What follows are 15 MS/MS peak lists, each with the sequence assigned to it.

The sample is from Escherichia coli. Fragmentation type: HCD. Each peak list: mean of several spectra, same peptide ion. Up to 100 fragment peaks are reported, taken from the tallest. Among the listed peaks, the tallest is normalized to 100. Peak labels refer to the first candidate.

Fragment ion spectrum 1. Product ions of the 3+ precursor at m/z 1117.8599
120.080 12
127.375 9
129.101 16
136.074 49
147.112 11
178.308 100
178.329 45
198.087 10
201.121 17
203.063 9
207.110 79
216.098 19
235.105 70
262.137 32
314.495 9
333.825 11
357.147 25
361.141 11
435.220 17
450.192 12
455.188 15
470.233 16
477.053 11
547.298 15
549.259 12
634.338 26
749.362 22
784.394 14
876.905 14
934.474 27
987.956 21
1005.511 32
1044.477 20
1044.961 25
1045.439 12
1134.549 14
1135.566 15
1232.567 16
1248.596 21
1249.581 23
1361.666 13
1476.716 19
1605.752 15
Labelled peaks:
- y(1), 147.112
- y(2), 262.137
- y(5), 547.298
- y(6), 634.338
- y(7), 749.362
- y(9), 934.474
- y(10), 1005.511
- y(11), 1134.549
- y(12), 1248.596
- y(13), 1361.666
- y(14), 1476.716
- y(15), 1605.752
- y(16)++, 876.905
- y(19)++, 1044.477
- b(2), 235.105
- b(4), 435.220
- b(6), 549.259
- y(1)-H2O, 129.101
- a(2), 207.110
- internal TGG-H2O, 198.087
- internal VT, 201.121
- internal DS, 203.063
- internal TGG, 216.098
- internal NQN, 357.147
- internal NQNI, 470.233
- imm(F), 120.080
- imm(Y), 136.074
- y(19)++ M+1, 1044.961
- y(11) M+1, 1135.566
- y(12) M+1, 1249.581
Candidate: AYVTGGVNQNIFN[+0.9840]GYFEDLNEAGKDSTAIDK (0.85); or AYVTGGVN[+0.9840]QNIFNGYFEDLNEAGKDSTAIDK (0.05); or AYVTGGVNQN[+0.9840]IFNGYFEDLNEAGKDSTAIDK (0.05)
Same sequence; the site is what is uncertain.
Bond coverage: 17 of 30

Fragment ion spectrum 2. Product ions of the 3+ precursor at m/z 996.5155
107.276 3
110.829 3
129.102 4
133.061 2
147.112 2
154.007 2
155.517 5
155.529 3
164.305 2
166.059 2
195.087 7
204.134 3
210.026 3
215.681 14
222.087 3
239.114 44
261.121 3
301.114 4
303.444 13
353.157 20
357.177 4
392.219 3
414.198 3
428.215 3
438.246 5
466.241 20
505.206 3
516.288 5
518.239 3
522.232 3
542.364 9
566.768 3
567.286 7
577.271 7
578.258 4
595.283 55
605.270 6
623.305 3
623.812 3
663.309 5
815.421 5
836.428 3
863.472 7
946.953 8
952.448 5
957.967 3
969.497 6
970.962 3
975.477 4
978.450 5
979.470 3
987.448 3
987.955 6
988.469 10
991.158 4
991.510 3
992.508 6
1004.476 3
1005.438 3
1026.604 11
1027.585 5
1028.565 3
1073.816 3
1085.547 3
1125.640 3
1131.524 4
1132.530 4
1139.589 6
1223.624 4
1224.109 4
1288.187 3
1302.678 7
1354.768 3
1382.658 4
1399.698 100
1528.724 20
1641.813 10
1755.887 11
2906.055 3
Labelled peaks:
- y(1), 147.112
- y(2), 204.134
- y(5), 542.364
- y(10), 1026.604
- y(11), 1125.640
- y(13), 1354.768
- y(16)++, 836.428
- b(3), 301.114
- b(4), 414.198
- b(9), 1004.476
- b(10), 1132.530
- b(10)++, 566.768
- b(11)++, 623.305
- b(21)++, 1131.524
- y(1)-H2O, 129.102
- y(17)-NH3++, 863.472
- b(9)-NH3, 987.448
- b(11)++ M+1, 623.812
Candidate: DANLKDFEAQLASTETQVGNELAPLKGK (0.90)
Bond coverage: 13 of 27

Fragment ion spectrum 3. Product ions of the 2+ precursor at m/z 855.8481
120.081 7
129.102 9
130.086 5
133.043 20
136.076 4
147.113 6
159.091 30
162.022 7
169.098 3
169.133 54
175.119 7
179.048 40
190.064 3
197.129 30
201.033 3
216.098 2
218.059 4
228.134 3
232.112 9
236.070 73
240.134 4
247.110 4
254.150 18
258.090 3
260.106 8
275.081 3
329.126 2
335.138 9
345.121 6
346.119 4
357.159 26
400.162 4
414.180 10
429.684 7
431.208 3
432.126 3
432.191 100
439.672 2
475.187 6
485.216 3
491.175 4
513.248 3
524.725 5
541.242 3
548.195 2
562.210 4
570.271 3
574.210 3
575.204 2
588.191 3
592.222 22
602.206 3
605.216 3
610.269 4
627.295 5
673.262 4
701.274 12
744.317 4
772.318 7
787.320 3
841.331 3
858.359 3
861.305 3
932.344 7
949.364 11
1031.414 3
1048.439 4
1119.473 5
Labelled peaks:
- y(1), 179.048
- y(2), 236.070
- y(3), 335.138
- y(4), 432.191
- y(5), 592.222
- b(2), 260.106
- b(4), 491.175
- b(5), 605.216
- b(8), 949.364
- b(9), 1048.439
- b(10), 1119.473
- y(2)-H2O, 218.059
- y(4)-H2O, 414.180
- b(5)-NH3, 588.191
- b(6)-NH3, 701.274
- b(7)-NH3, 861.305
- b(8)-NH3, 932.344
- b(9)-NH3, 1031.414
- a(1), 133.043
- a(2), 232.112
- internal PV-CO, 169.133
- internal PV, 197.129
- internal NL, 228.134
- internal PVG, 254.150
- internal C[+57.0215]P, 258.090
- internal C[+57.0215]N, 275.081
- internal AC[+57.0215]P, 329.126
- internal AC[+57.0215]N, 346.119
- internal C[+57.0215]PV, 357.159
- internal C[+57.0215]NLC[+57.0215], 548.195
Candidate: C[+57.0215]VAC[+57.0215]NLC[+57.0215]AVAC[+57.0215]PVGC[+57.0215] (0.99)
Bond coverage: 10 of 14

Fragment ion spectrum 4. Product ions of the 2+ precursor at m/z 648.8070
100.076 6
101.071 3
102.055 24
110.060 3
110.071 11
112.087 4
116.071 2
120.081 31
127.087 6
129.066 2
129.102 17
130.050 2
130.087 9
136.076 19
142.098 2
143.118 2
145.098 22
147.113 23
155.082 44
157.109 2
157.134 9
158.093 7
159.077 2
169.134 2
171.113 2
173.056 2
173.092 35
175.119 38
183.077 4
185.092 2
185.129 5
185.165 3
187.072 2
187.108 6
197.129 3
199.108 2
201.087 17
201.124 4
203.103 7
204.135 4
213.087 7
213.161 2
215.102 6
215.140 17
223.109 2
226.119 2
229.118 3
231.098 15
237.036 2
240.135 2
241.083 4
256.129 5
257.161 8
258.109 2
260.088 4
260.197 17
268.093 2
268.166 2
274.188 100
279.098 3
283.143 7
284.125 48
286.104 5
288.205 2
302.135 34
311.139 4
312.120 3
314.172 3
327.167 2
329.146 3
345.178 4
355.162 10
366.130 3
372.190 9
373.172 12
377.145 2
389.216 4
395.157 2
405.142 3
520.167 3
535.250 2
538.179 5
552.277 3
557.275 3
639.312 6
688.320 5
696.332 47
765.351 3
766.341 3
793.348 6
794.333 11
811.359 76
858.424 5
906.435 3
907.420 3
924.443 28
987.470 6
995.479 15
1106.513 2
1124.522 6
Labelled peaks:
- y(1), 175.119
- y(2), 274.188
- y(3), 389.216
- y(4), 552.277
- y(5), 639.312
- y(6), 696.332
- y(7), 811.359
- y(8), 924.443
- y(9), 995.479
- y(10), 1124.522
- b(2), 173.092
- b(3), 302.135
- b(4), 373.172
- y(1)-H2O, 157.109
- y(1)-NH3, 158.093
- y(2)-NH3, 257.161
- y(3)-NH3, 372.190
- y(4)-NH3, 535.250
- y(7)-H2O, 793.348
- y(7)-NH3, 794.333
- y(8)-H2O, 906.435
- y(8)-NH3, 907.420
- y(10)-H2O, 1106.513
- b(2)-H2O, 155.082
- b(3)-H2O, 284.125
- b(4)-H2O, 355.162
- a(2), 145.098
- a(4), 345.178
- internal AL-CO, 157.134
- internal N[+0.9840]G, 173.056
- internal EA-H2O, 183.077
- internal AL, 185.129
- internal DV-CO, 187.108
- internal EA, 201.087
- internal LN[+0.9840]-CO, 201.124
- internal TE-CO, 203.103
- internal TE-H2O, 213.087
- internal DV, 215.102
- internal LN[+0.9840], 229.118
- internal TE, 231.098
- internal N[+0.9840]GS, 260.088
- internal YD, 279.098
- internal EAL, 314.172
- internal SYD, 366.130
- imm(E), 102.055
- imm(R-NH3), 112.087
- imm(Y), 136.076
Candidate: ATEALN[+0.9840]GSYDVR (0.99)
Bond coverage: 10 of 11

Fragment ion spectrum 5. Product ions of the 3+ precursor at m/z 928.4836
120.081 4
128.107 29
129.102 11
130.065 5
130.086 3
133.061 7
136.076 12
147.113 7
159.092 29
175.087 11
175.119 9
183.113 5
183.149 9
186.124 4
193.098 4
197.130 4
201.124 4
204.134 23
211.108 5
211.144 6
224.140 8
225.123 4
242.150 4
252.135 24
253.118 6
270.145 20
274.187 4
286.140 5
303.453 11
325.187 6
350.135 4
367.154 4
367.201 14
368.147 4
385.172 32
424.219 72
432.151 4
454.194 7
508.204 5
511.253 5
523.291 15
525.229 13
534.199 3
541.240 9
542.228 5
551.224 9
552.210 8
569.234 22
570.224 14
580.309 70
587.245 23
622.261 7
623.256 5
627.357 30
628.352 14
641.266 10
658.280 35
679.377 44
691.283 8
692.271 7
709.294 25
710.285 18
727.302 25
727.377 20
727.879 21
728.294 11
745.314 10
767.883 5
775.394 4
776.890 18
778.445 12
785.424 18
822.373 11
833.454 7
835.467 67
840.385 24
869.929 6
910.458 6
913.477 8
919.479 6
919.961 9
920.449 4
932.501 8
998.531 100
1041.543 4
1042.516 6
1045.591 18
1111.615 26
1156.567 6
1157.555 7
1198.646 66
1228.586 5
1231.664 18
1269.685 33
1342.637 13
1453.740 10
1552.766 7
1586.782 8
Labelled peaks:
- y(1), 175.119
- y(2), 274.187
- y(5), 627.357
- y(7), 785.424
- y(8), 913.477
- y(9), 1041.543
- y(10), 1156.567
- y(12), 1342.637
- y(14), 1552.766
- y(14)++, 776.890
- y(15)++, 869.929
- b(3), 286.140
- b(8), 932.501
- b(9), 1045.591
- b(10), 1231.664
- y(14)-H2O++, 767.883
- b(2)-H2O, 211.108
- a(2), 201.124
- imm(Y), 136.076
- imm(W), 159.092
- y(5) M+1, 628.352
- y(10) M+1, 1157.555
Candidate: DLGLKELYLWPIN[+0.9840]ADQQGTPQQVR (0.95)
Bond coverage: 12 of 23

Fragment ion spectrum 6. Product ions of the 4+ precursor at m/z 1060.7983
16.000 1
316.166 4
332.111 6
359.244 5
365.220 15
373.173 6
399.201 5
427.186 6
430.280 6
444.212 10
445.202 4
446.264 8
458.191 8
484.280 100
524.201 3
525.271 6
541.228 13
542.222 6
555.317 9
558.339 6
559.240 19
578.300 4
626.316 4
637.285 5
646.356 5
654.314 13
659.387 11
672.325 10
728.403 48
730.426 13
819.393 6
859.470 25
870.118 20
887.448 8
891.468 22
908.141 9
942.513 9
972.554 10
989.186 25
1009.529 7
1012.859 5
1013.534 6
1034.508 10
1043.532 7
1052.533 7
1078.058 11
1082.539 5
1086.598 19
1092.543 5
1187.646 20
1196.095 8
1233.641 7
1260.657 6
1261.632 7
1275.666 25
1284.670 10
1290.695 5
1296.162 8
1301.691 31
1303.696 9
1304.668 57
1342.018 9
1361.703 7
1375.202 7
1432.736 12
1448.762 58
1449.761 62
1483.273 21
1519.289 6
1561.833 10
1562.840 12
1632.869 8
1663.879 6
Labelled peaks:
- y(4), 446.264
- y(17)++, 1009.529
- y(18)++, 1078.058
- y(22)++, 1304.668
- y(22)+++, 870.118
- y(25)++, 1483.273
- y(25)+++, 989.186
- y(26)+++, 1012.859
- b(4), 373.173
- b(5), 444.212
- b(9), 887.448
- b(10), 1034.508
- b(13), 1275.666
- b(16), 1632.869
- b(24)++, 1303.696
- y(22)-NH3++, 1296.162
- b(6)-H2O, 525.271
- internal APF, 316.166
- internal QELL, 484.280
Candidate: ATEAAVSKEFGLAPFLPDQIHFVHSQELLSRYPDLDAK (0.90)
Bond coverage: 11 of 37

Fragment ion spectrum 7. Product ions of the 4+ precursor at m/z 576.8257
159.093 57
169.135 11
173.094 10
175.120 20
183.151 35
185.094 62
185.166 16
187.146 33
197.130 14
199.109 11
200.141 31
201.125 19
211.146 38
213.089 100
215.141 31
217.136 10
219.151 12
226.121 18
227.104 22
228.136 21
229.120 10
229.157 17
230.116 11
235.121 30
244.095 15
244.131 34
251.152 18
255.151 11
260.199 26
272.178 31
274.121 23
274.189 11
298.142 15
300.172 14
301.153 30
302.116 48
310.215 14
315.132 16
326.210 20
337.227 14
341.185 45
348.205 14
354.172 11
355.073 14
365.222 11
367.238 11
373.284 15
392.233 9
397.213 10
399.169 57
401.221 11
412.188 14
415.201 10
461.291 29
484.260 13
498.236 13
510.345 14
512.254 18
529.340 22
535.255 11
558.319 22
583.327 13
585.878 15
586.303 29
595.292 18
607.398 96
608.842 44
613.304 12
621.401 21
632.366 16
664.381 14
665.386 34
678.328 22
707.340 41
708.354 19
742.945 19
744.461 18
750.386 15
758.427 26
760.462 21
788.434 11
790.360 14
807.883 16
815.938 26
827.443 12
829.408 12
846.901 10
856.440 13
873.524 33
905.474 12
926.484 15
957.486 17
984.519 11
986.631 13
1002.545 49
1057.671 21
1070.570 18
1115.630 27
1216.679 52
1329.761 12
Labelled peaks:
- y(6), 632.366
- y(7), 760.462
- y(9), 986.631
- y(10), 1057.671
- y(10)++, 529.340
- y(11)++, 585.878
- y(12)++, 621.401
- y(14)++, 742.945
- b(2), 173.094
- b(6), 707.340
- b(6)++, 354.172
- b(15)+++, 558.319
- y(2)-H2O, 200.141
- y(2)-NH3, 201.125
- b(6) M+1, 708.354
Candidate: ATKQYDINEAIALLKELATAK (0.99)
Bond coverage: 9 of 20

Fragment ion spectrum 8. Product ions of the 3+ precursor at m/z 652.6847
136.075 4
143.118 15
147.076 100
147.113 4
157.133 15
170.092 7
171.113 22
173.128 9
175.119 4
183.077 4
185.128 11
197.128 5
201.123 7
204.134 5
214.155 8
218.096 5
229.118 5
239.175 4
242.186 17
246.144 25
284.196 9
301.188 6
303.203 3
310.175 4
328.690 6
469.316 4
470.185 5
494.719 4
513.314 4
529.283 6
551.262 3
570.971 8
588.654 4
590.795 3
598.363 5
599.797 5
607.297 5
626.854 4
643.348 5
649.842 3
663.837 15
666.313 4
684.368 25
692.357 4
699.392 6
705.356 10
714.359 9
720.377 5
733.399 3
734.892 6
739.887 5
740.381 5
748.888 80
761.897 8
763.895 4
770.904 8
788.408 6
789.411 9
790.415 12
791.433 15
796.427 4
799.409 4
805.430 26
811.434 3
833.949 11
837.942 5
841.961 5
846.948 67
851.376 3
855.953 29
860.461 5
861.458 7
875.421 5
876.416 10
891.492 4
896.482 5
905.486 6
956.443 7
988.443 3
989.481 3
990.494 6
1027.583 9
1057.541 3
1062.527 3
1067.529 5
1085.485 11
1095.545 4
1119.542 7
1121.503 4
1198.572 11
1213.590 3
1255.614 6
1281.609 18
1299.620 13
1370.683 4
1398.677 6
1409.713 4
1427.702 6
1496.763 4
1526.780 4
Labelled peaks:
- y(1), 147.076
- y(2), 246.144
- b(2), 171.113
- b(3), 284.196
- b(5), 469.316
- b(10), 1027.583
- b(12)++, 626.854
- b(13)++, 684.368
- b(14), 1496.763
- b(14)++, 748.888
- b(15)++, 805.430
- b(16)++, 855.953
- b(17)++, 905.486
- y(2)-NH3, 229.118
- b(14)-H2O++, 739.887
- b(14)-NH3++, 740.381
- b(15)-H2O++, 796.427
- b(16)-H2O++, 846.948
- b(17)-H2O++, 896.482
- a(2), 143.118
- internal TV-CO, 173.128
- internal TV, 201.123
- internal IK, 242.186
- internal PQDE, 470.185
Candidate: AVIKGETATRPQDEITVQ (0.99)
Bond coverage: 10 of 17

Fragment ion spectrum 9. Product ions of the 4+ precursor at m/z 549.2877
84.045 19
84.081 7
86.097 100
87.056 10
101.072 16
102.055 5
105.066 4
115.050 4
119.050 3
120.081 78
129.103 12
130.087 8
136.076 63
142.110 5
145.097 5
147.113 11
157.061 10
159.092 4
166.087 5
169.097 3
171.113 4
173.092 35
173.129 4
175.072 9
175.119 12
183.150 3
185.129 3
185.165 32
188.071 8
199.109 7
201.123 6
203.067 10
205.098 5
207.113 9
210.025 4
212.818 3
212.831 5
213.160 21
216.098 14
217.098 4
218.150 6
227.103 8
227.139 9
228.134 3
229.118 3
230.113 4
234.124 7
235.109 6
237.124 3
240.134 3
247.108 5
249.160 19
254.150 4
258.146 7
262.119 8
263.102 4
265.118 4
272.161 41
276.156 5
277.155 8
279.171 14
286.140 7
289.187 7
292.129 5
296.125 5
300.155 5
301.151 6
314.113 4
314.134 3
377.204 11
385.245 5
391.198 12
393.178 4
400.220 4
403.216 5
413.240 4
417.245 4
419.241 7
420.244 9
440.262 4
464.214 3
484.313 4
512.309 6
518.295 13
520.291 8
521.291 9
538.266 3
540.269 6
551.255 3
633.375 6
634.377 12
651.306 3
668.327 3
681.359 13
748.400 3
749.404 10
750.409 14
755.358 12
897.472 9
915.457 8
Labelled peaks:
- y(1), 147.113
- y(2), 218.150
- y(3), 289.187
- y(3)++, 145.097
- y(4), 417.245
- y(5), 518.295
- y(6), 681.359
- y(8), 915.457
- b(7)++, 413.240
- y(1)-H2O, 129.103
- y(1)-NH3, 130.087
- y(2)-NH3, 201.123
- y(3)-NH3, 272.161
- y(4)-NH3, 400.220
- internal VAD, 286.140
- internal PES-H2O, 296.125
- internal ADL, 300.155
- internal TQA, 301.151
- internal PES, 314.134
- internal YTQ, 393.178
- internal YTQA, 464.214
- imm(E-H2O), 84.045
- imm(K-NH3), 84.081
- imm(L/I), 86.097
- imm(Q), 101.072
- imm(E), 102.055
- imm(F), 120.081
- imm(Y), 136.076
- imm(W), 159.092
Candidate: AWQRLVADLPESFYTQAAK (0.90)
Bond coverage: 8 of 18

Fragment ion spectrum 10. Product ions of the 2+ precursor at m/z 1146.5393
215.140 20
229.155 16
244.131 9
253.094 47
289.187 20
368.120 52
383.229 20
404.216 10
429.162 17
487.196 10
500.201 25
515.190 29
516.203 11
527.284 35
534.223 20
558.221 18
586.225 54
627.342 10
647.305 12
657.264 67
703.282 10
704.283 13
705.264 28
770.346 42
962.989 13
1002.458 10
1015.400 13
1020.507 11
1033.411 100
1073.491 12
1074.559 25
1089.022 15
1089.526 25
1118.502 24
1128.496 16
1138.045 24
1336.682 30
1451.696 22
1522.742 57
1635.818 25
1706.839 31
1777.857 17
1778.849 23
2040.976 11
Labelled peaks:
- y(3), 289.187
- y(4), 404.216
- y(10), 1074.559
- y(12), 1336.682
- y(13), 1451.696
- y(14), 1522.742
- y(15), 1635.818
- y(16), 1706.839
- y(17), 1777.857
- y(18)++, 962.989
- y(19)++, 1020.507
- y(20)++, 1089.022
- b(2), 253.094
- b(3), 368.120
- b(4), 515.190
- b(5), 586.225
- b(6), 657.264
- b(7), 770.346
- b(18)++, 1002.458
- b(20)++, 1073.491
- a(4), 487.196
- parent-NH3++, 1138.045
- y(20)++ M+1, 1089.526
- y(17) M+1, 1778.849
Candidate: DHDFAAIADFDMVRNAVDAAK (0.99)
Bond coverage: 13 of 20

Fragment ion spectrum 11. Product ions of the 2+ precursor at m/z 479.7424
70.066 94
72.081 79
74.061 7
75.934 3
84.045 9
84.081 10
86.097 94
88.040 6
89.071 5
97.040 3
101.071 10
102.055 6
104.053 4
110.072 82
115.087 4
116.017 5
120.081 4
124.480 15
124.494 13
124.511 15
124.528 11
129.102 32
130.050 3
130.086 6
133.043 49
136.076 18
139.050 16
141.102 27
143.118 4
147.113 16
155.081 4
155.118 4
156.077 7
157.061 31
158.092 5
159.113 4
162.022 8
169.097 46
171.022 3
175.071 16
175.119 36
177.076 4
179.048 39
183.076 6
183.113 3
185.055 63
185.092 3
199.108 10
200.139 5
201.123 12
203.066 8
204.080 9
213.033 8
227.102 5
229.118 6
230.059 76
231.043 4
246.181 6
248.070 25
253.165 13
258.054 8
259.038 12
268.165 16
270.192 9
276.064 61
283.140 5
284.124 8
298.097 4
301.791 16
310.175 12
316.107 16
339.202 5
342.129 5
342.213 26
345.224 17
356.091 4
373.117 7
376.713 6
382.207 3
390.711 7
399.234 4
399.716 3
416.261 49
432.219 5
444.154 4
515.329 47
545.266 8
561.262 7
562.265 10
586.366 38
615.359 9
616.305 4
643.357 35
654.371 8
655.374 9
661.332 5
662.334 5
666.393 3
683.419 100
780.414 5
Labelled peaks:
- y(1), 175.119
- y(3), 345.224
- y(4), 416.261
- y(5), 515.329
- y(6), 586.366
- y(7), 683.419
- y(7)++, 342.213
- b(2), 276.064
- b(3), 373.117
- b(4), 444.154
- y(1)-NH3, 158.092
- y(2)-H2O, 270.192
- y(4)-NH3, 399.234
- y(7)-NH3, 666.393
- b(2)-H2O, 258.054
- a(1), 133.043
- a(2), 248.070
- internal PA-CO, 141.102
- internal PA, 169.097
- internal PAV, 268.165
- internal DPA, 284.124
- internal PAVA, 339.202
- imm(P), 70.066
- imm(V), 72.081
- imm(L/I), 86.097
- imm(D), 88.040
Candidate: C[+57.0215]DPAVAGLR (0.99)
Bond coverage: 6 of 8

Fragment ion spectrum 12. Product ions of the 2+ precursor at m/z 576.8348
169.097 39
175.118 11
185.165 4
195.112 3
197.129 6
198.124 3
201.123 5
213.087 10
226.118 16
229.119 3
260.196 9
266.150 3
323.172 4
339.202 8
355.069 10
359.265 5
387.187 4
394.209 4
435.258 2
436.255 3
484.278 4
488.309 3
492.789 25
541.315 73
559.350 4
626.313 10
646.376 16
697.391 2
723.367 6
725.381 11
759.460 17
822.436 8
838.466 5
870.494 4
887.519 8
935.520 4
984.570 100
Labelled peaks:
- y(2), 260.196
- y(3), 359.265
- y(4), 488.309
- y(5), 559.350
- y(6), 646.376
- y(7), 759.460
- y(8), 887.519
- y(9), 984.570
- y(9)++, 492.789
- y(10)++, 541.315
- b(2), 169.097
- b(3), 266.150
- b(4), 394.209
- y(8)-NH3, 870.494
- y(8)-H2O++, 435.258
- y(9)-NH3++, 484.278
- internal PP, 195.112
- internal PQ-CO, 198.124
- internal IS, 201.123
- internal PQ, 226.118
- internal EV, 229.119
- internal PPQ, 323.172
- internal PQI, 339.202
- internal SAEV, 387.187
- internal PPQI, 436.255
- internal PQISAE, 626.313
Candidate: APPQISAEVLK (0.99)
Bond coverage: 9 of 10

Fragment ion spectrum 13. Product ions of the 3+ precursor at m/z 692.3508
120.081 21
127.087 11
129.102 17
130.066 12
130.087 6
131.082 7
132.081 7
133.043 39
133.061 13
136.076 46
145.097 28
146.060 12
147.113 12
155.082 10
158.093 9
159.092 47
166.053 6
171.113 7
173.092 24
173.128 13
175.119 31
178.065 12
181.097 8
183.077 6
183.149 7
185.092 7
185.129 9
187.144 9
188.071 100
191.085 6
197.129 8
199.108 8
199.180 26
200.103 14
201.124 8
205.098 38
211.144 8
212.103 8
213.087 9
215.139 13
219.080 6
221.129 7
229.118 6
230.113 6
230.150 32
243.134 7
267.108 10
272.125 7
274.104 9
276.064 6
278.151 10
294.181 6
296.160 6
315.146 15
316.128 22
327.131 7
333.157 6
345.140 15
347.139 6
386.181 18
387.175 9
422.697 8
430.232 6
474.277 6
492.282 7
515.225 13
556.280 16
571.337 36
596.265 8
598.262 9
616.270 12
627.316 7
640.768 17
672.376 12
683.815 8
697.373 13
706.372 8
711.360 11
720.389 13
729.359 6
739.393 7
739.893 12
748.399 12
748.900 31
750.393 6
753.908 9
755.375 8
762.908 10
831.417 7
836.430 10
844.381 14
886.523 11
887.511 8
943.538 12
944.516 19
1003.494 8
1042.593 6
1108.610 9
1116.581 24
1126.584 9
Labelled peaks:
- y(1), 205.098
- y(2), 333.157
- b(2), 173.092
- b(3), 230.113
- b(4), 345.140
- b(10), 1003.494
- b(11), 1116.581
- b(14)++, 706.372
- b(15)++, 762.908
- b(16)++, 836.430
- y(2)-H2O, 315.146
- y(2)-NH3, 316.128
- y(3)-H2O, 386.181
- b(2)-H2O, 155.082
- b(3)-H2O, 212.103
- b(4)-H2O, 327.131
- b(8)-H2O, 711.360
- b(14)-H2O++, 697.373
- b(15)-H2O++, 753.908
- a(2), 145.097
- internal TGD, 274.104
- internal PPT-H2O, 278.151
- internal PPT, 296.160
- internal M[+15.9949]AQ, 347.139
- internal PPTLM[+15.9949], 556.280
- internal PPTLM[+15.9949]A, 627.316
- imm(W), 159.092
Candidate: ATGDIATVHHLPPTLM[+15.9949]AQW (0.99)
Bond coverage: 10 of 18

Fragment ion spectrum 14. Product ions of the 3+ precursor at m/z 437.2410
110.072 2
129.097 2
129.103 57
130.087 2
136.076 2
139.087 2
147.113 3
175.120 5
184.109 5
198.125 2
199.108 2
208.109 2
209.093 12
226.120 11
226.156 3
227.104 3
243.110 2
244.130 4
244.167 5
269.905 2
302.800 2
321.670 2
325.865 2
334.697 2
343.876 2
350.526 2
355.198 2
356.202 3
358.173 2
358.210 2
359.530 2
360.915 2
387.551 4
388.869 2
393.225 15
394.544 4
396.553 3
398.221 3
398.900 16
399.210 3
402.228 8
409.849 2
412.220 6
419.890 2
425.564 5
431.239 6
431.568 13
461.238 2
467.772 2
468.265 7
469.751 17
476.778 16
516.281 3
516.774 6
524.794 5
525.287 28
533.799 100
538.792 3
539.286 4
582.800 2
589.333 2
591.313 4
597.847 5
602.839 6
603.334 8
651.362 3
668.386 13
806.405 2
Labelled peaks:
- y(1), 147.113
- y(2), 244.167
- y(3), 358.210
- y(6), 668.386
- y(6)++, 334.697
- y(8)++, 476.778
- y(9)+++, 356.202
- y(10)++, 597.847
- y(10)+++, 398.900
- b(2), 244.130
- b(3), 358.173
- b(5)++, 321.670
- y(1)-H2O, 129.103
- y(1)-NH3, 130.087
- y(2)-H2O, 226.156
- y(6)-NH3, 651.362
- y(8)-NH3++, 468.265
- y(9)-NH3++, 525.287
- y(10)-NH3++, 589.333
- b(2)-H2O, 226.120
- b(2)-NH3, 227.104
- parent-H2O+++, 431.239
- parent-NH3+++, 431.568
- internal NQ, 243.110
- internal NQR, 399.210
Candidate: DKNQRPGRNPK (0.99)
Bond coverage: 7 of 10

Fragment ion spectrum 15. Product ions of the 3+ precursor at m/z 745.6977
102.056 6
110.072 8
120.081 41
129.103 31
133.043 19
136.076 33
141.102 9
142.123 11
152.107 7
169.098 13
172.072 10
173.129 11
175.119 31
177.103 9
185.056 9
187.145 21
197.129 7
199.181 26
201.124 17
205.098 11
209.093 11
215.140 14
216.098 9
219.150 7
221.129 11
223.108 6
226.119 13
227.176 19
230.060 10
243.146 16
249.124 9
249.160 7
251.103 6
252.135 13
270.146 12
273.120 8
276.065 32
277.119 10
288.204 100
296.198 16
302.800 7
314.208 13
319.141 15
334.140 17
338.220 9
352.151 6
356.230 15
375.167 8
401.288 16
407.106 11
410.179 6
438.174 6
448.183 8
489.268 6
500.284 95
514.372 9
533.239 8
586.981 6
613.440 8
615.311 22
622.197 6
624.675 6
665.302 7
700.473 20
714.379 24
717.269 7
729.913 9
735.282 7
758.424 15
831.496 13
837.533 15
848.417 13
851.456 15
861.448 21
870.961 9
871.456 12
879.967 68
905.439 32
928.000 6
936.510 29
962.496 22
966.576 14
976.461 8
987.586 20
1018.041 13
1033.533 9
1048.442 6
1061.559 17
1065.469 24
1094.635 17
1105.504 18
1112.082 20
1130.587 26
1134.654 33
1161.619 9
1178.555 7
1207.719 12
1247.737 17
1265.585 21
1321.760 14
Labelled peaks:
- y(1), 175.119
- y(2), 288.204
- y(4), 500.284
- y(5), 615.311
- y(6), 714.379
- y(7), 861.448
- y(8), 962.496
- y(9), 1033.533
- y(10), 1130.587
- b(2), 276.065
- b(3), 407.106
- b(5), 622.197
- b(6), 735.282
- b(8), 976.461
- b(9), 1105.504
- b(6)-H2O, 717.269
- a(1), 133.043
- internal PAT-H2O, 252.135
- internal PAT, 270.146
- imm(E), 102.056
- imm(F), 120.081
Candidate: C[+57.0215]DMNTLKLEPATFVDPDLR (0.99)
Bond coverage: 14 of 18